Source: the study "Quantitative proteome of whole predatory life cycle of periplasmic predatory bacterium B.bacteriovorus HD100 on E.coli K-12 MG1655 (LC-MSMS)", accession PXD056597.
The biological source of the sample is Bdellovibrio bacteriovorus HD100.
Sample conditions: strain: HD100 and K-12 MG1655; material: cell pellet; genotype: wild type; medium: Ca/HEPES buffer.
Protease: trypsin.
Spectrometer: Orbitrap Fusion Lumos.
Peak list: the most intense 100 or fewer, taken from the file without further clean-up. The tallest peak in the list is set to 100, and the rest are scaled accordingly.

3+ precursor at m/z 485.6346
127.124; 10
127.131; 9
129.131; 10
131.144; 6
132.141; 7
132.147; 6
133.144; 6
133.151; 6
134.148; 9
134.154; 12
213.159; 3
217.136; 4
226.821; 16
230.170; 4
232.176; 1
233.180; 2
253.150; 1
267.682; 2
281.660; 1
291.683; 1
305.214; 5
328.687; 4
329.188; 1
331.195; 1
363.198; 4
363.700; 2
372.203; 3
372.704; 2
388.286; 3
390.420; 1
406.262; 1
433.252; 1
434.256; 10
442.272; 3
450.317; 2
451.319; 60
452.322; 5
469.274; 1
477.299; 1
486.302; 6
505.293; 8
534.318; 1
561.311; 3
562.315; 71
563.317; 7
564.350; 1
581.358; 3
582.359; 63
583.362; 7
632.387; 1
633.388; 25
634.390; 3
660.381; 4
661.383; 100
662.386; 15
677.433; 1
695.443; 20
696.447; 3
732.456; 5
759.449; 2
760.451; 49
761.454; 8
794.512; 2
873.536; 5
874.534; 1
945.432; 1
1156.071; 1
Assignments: 451.319 is y1+, 582.359 is y2+, 291.683 is y2++, 695.443 is y3+, 794.512 is y4+, 434.256 is b1+, 505.293 is b2+, 562.315 is b3+, 661.383 is b4+, 760.451 is b5+, 873.536 is b6+, 564.350 is y2-H2O+, 677.433 is y3-H2O+, 406.262 is a1+, 477.299 is a2+, 534.318 is a3+, 633.388 is a4+, 732.456 is a5+, 213.159 is int(VL), 305.214 is whole tag, 127.124 is reporter, 127.131 is reporter, 129.131 is reporter, 131.144 is reporter, 132.141 is reporter, 132.147 is reporter, 133.144 is reporter, 133.151 is reporter, 134.148 is reporter, 134.154 is reporter, 452.322 is y1+ M+1, 563.317 is b3+ M+1, 583.362 is y2+ M+1, 634.390 is a4+ M+1, 662.386 is b4+ M+1, 696.447 is y3+ M+1, 761.454 is b5+ M+1, 874.534 is b6+ M+1
Top hit: [TMTpro]-EAGVVLMK[TMTpro]
Estimated probability: 99%
Mods: a TMTpro tag on the N-terminus and a TMTpro tag on K8
Molecular formula: C53[13C]14H117N11[15N]4O17S
Monoisotopic mass: 1453.8824 Da
Precursor error: -0.3 ppm
Bonds covered: 7 of 7
Source protein: Adenylosuccinate lyase (purB, Q6MLQ8)
Taxon: Bdellovibrio bacteriovorus
Measured neutral mass: 1453.882 Da
Residues the ladder does not order: none